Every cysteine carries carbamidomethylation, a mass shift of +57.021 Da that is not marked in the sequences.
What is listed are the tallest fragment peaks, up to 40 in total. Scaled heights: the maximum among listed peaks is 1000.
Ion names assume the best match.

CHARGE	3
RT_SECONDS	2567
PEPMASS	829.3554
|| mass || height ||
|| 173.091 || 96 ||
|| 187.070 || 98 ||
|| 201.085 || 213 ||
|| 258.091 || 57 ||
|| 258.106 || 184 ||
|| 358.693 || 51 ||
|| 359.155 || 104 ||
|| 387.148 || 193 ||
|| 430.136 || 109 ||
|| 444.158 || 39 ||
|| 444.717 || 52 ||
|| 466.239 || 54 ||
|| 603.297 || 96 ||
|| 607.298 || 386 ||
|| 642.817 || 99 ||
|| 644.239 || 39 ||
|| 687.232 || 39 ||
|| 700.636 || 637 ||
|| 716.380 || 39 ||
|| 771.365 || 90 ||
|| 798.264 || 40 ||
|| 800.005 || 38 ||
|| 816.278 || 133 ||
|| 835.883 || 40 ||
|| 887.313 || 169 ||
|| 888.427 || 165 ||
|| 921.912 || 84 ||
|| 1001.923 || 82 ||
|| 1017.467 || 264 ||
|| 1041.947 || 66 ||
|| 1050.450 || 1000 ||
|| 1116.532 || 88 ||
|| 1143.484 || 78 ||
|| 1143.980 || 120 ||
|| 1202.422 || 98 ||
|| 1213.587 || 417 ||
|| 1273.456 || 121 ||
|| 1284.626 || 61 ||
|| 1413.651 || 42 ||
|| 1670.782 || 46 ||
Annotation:
- 466.239: y3
- 603.297: y4
- 716.380: y5
- 358.693: y5^2+
- 888.427: y7
- 444.717: y7^2+
- 1017.467: y8
- 1116.532: y9
- 1213.587: y10
- 607.298: y10^2+
- 1284.626: y11
- 642.817: y11^2+
- 771.365: y14^2+
- 1670.782: y15
- 835.883: y15^2+
- 921.912: y17^2+
- 1001.923: y18^2+
- 1050.450: y19^2+
- 1143.484: y21^2+
- 201.085: b2
- 258.106: b3
- 387.148: b4
- 816.278: b8
- 1202.422: b12
- 1273.456: b13
- 1041.947: y19-NH3^2+
- 798.264: b8-H2O
- 173.091: a2
- 359.155: a4
- 187.070: int(EG)
- 258.091: int(PC)
- 430.136: int(PCGD)
- 1143.980: y21^2+ iso1
Match: AEGEPCGDEGAEAPVEGDIHYQR
Reliability: 99%
Formula: C102H152N30O41S
Calculated mass: 2485.0452 Da
Error: -0.3 ppm
Matched intensity: 83%
Protein's organism: Homo sapiens
Precursor neutral mass: 2485.044 Da
Order taken from the database: A1-E2, G7-D8, G10-E12, G17-D18, Y21-R23

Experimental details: Origin (species): Homo sapiens. Peptides were generated by digestion with trypsin. Instrument: Orbitrap Fusion Lumos; fragmentation: HCD.